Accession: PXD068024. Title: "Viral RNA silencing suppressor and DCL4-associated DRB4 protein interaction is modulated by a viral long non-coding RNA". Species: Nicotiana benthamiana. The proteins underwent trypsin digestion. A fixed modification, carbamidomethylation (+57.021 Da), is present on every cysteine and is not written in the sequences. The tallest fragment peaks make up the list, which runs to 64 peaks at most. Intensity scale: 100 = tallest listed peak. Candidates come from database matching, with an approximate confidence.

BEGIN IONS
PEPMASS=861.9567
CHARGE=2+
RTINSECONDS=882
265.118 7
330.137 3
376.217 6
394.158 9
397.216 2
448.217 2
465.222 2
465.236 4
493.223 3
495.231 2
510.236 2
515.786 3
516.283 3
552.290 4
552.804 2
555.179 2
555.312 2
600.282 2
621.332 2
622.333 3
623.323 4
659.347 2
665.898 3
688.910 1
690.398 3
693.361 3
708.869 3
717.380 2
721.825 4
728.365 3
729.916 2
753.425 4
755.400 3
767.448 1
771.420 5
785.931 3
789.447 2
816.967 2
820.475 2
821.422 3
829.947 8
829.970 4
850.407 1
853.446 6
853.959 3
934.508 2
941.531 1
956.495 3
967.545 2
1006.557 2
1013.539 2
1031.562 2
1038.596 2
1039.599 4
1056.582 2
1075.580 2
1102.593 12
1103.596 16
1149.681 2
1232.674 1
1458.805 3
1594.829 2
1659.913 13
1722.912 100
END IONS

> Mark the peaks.
1722.912 = p+; 1103.596 = y11+ isotope; 1102.593 = y11+; 394.158 = b3+; 265.118 = b2+; 853.446 = p-NH3++; 376.217 = y4+; 771.420 = y15-H2O++; 465.236 = a4+; 693.361 = y7+; 516.283 = b9++ isotope; 622.333 = y6+; 708.869 = b13-H2O++; 821.422 = y8+; 493.223 = b4+; 515.786 = b9++; 1458.805 = y14+; 1038.596 = y11-CH4SO+; 1013.539 = b9-NH3+; 621.332 = b5+; 934.508 = y9+; 729.916 = y14++

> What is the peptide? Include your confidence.
YTEVKPALQAM[Oxidation]VSAAK
Est. probability: 0.99
Other candidates: none found

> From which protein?
5-methyltetrahydropteroyltriglutamate--homocysteine S-methyltransferase (LOC104249971, A0A1U7YNZ6, Nicotiana sylvestris), residues 740 to 755; it is shared, with other genes numbering 1.

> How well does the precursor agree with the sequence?
Using the theoretical m/z of 861.9584, one obtains an error of -1.9 ppm.